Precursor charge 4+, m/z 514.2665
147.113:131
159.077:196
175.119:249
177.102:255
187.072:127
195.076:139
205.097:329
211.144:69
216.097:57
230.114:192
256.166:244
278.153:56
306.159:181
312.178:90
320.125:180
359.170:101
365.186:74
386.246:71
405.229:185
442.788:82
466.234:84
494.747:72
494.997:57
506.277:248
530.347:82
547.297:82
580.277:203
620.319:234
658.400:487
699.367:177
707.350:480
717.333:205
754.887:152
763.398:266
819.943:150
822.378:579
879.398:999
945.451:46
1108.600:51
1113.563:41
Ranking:
1. TQDALQQRPSVLHNTSMK, probability 99%
Mods: none
Chemical formula: C85H144N28O29S
Monoisotopic mass: 2053.0375 Da
Precursor mass error: -0.3 ppm
Bond coverage: 11 of 17
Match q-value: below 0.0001
Source protein: Nuclear receptor corepressor 2 (Ncor2, Q9WU42)
Location: 1822-1839
Taxon: Mus musculus
Ion assignments:
147.113:131 y1
159.077:196 ?
175.119:249 ?
177.102:255 ?
187.072:127 ?
195.076:139 ?
205.097:329 ?
211.144:69 ?
216.097:57 ?
230.114:192 b2
256.166:244 ?
278.153:56 y2
306.159:181 ?
312.178:90 ?
320.125:180 ?
359.170:101 y6(2+)
365.186:74 y3
386.246:71 ?
405.229:185 ?
442.788:82 ?
466.234:84 y4
494.747:72 ?
494.997:57 ?
506.277:248 ?
530.347:82 ?
547.297:82 ?
580.277:203 y5
620.319:234 ?
658.400:487 ?
699.367:177 y12(2+)
707.350:480 ?
717.333:205 y6
754.887:152 y13-NH3(2+)
763.398:266 y13(2+)
819.943:150 y14(2+)
822.378:579 ?
879.398:999 ?
945.451:46 ?
1108.600:51 ?
1113.563:41 y10
Another precursor seems to contribute: FGDSNTVMR/2 at m/z 513.74, with y1 175.12, b2 205.10, y2 306.16, b3 320.13, y3 405.23, y4 506.28, y5 620.32, y6 707.35, y7 822.38, y8 879.40

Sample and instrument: Sample: Mus musculus. Sample details: material: nuclear extract; extract: GFP-trap immunoprecipitate. The proteins underwent trypsin digestion. The instrument in this experiment was Q Exactive HF-X; ions were fragmented by HCD.